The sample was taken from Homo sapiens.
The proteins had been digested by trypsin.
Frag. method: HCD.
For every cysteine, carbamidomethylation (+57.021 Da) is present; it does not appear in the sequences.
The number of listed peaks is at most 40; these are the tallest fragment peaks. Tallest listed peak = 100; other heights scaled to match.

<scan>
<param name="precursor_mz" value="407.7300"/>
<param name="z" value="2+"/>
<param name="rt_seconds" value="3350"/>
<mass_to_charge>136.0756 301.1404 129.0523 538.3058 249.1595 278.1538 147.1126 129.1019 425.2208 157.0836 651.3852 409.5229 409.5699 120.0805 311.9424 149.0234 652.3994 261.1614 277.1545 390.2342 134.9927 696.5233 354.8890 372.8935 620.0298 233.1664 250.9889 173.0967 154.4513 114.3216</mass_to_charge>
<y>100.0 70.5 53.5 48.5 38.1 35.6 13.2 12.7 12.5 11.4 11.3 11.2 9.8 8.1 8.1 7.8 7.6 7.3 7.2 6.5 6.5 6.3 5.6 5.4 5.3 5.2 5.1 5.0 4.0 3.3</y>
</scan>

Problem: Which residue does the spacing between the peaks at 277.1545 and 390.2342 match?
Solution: The match is leucine or isoleucine (L/I): gap 113.0797, residue mass 113.0841.

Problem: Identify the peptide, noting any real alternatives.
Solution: YLLFMK
Posterior probability: 0.98

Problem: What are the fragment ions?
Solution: y1 +K = 147.1126; y2 +M = 278.1538; y3 +F = 425.2208; y4 +L = 538.3058; y5 +L = 651.3852; b2 +YL = 277.1545; b3 +L = 390.2342; y1-H2O = 129.1019; a2 = 249.1595; internal-LF-CO = 233.1664; internal-LF = 261.1614; immonium F = 120.0805; immonium Y = 136.0756

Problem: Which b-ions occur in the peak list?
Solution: b2 and b3.

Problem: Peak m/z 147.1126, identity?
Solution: The signal at m/z 147.1126 is annotated y1: the last residue (K), charge 1+.

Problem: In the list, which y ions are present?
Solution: y1, y2, y3, y4 and y5.